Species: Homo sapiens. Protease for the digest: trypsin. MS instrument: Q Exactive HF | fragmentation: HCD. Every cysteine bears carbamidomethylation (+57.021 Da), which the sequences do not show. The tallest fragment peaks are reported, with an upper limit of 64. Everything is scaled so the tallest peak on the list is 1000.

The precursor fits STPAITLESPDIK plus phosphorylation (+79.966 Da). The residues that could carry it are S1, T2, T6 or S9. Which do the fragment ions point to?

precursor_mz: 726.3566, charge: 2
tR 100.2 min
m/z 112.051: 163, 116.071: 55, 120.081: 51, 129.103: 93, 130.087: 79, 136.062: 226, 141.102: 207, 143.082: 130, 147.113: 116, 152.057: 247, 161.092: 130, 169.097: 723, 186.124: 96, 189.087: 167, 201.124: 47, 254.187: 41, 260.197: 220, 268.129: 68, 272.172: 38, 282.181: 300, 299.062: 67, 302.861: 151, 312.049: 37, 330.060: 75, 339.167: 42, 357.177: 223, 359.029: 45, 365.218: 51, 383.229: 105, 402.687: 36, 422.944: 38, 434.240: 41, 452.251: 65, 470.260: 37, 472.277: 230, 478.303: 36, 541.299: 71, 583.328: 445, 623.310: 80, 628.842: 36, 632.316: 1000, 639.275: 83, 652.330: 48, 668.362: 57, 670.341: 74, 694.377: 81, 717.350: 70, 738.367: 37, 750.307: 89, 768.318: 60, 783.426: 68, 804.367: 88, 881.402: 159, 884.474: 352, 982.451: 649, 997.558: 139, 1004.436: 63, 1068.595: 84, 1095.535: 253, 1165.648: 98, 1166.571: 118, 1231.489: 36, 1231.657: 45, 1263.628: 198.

Site: S9. Peptide: STPAITLES(+79.97)PDIK. A modification at S9 accounts for y5 at 639.275, y6 at 768.318 and y7 at 881.402, whereas one at T6 does not. Ion(s) y11(2+) at 632.316, y8 at 982.451 and y9 at 1095.535: match for S9, no match for T2. The evidence from y11(2+) at 632.316, y8 at 982.451 and y9 at 1095.535 fits S9 and not S1.

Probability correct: 0.99
Fragment assignments: y1 +K at 147.113, y2 +I at 260.197, y4 +PD at 472.277, y5 +S(+79.97) at 639.275, y6 +E at 768.318, y7 +L at 881.402, y8 +T at 982.451, y9 +I at 1095.535, y10 +A at 1166.571, y11 +P at 1263.628, y11(2+) at 632.316, b2 +ST at 189.087, b4 +PA at 357.177, b5 +I at 470.260, y1-H2O at 129.103, y1-NH3 at 130.087, y5-H3PO4 at 541.299, y6-H3PO4 at 670.341, y6-H2O at 750.307, y7-H3PO4 at 783.426, y8-H3PO4 at 884.474, y9-H3PO4 at 997.558, y10-H3PO4 at 1068.595, y11-H3PO4 at 1165.648, y11-H3PO4(2+) at 583.328, y11-H2O(2+) at 623.310, b3-H2O at 268.129, b4-H2O at 339.167, b5-H2O at 452.251, a2 at 161.092, precursor-H2O(2+) at 717.350, int. PA-CO at 141.102, int. PA at 169.097, int. PAI at 282.181, int. TPAI at 383.229